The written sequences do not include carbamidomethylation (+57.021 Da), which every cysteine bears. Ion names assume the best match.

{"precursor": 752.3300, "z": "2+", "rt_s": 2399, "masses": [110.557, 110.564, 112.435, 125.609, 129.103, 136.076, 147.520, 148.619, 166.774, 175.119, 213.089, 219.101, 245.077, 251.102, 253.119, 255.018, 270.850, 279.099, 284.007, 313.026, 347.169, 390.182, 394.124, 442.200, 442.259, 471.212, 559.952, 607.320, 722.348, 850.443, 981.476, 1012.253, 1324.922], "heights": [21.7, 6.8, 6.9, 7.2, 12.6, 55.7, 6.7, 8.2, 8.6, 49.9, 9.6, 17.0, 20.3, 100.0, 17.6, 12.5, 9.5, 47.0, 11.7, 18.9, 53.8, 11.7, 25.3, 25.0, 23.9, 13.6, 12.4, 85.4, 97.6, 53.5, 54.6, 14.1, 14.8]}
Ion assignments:
mz,ion
175.119,y1 +R
347.169,y3 +GD
607.320,y5 +FI
722.348,y6 +D
850.443,y7 +K
981.476,y8 +M
279.099,b2 +N(+0.98)Y
394.124,b3 +D
251.102,a2
245.077,internal DE
136.076,immonium Y
ID: N(+0.98)YDEMKDFIGDR - 90%
Monoisotopic mass: 1502.6348 Da; Protein match: AF4/FMR2 family member 4 (AFF4, Q9UHB7); Location: 58-69; Taxon: Homo sapiens; Residues the ladder does not order: N1-Y2, F8-I9, G10-D11

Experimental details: The sample is from Homo sapiens. The method of fragmentation was HCD.